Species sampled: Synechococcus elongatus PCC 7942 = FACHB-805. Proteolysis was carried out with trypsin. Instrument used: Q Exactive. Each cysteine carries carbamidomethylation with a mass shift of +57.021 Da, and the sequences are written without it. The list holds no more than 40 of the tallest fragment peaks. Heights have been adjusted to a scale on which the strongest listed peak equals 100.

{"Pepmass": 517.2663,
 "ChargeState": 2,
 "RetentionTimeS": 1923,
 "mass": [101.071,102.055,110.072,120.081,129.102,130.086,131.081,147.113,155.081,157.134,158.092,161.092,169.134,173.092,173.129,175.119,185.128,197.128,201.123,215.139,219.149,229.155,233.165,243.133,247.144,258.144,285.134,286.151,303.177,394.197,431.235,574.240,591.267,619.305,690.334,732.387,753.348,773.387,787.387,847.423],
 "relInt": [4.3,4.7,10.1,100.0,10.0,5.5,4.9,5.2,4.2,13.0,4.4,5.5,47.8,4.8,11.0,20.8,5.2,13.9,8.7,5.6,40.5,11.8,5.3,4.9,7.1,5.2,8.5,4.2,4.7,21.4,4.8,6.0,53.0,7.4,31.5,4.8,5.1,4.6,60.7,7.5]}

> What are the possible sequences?
VFPVCQQR, very high

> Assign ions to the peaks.
175.119 -> y1; 303.177 -> y2; 431.235 -> y3; 591.267 -> y4; 690.334 -> y5; 787.387 -> y6; 394.197 -> y6^2+; 247.144 -> b2; 158.092 -> y1-NH3; 286.151 -> y2-NH3; 574.240 -> y4-NH3; 219.149 -> a2; 169.134 -> int. PV-CO; 197.128 -> int. PV; 101.071 -> immonium Q; 120.081 -> immonium F

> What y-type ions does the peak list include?
y1, y2, y3, y4, y5 and y6.

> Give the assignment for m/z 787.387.
The peak at m/z 787.387 belongs to y6, i.e. the last 6 residues (PVCQQR), charge 1+.

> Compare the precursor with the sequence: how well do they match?
Compared with the calculated m/z (517.2660), the error amounts to +0.5 ppm.

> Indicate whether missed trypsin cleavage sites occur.
None.